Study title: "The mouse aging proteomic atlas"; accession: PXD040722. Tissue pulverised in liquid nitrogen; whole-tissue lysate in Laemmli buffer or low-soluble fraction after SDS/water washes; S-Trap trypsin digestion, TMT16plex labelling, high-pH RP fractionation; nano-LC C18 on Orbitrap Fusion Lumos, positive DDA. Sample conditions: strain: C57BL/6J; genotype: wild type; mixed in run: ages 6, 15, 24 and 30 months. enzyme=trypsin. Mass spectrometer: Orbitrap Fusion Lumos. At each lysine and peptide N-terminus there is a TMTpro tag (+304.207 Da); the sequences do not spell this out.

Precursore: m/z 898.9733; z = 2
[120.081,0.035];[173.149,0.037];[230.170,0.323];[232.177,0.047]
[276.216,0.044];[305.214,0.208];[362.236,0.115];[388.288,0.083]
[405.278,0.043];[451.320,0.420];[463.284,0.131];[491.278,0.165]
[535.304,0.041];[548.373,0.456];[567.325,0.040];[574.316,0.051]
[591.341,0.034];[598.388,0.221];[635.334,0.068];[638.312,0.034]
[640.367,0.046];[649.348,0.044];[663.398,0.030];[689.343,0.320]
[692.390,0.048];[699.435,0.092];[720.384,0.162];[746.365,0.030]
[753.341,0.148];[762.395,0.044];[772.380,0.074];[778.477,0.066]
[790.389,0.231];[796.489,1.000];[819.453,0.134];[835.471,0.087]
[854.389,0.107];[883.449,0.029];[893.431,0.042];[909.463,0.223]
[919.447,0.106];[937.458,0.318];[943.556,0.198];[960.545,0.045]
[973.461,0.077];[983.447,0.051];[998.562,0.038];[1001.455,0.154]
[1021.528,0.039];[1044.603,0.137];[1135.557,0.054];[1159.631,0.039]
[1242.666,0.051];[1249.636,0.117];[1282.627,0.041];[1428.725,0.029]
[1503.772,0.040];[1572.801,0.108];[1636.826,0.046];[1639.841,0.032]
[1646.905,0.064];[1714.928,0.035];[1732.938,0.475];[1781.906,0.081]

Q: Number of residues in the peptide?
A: 10 amino acid residues.

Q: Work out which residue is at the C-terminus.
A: K, that is, lysine.

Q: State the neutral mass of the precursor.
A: A neutral mass of 1795.932 Da follows from (m/z − 1.00728) × 2.

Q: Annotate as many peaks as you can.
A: 451.32 (y1 +K), 598.39 (y2 +F), 699.44 (y3 +T), 796.49 (y4 +P), 943.56 (y5 +F), 1044.60 (y6 +T), 1159.63 (y7 +D), 362.24 (b1 +G), 491.28 (b2 +E), 638.31 (b3 +M(+15.99)), 753.34 (b4 +D), 854.39 (b5 +T), 1001.46 (b6 +F), 778.48 (y4-H2O), 1242.67 (y8-CH4SO), 574.32 (b3-CH4SO), 689.34 (b4-CH4SO), 790.39 (b5-CH4SO), 937.46 (b6-CH4SO), 983.45 (b6-H2O), 1135.56 (b8-CH4SO), 1282.63 (b9-CH4SO), 463.28 (a2), 973.46 (a6), 120.08 (Imm-F), 305.21 (intact tag)

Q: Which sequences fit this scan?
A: GEM(+15.99)DTFPTFK
ID confidence: near certain, 99%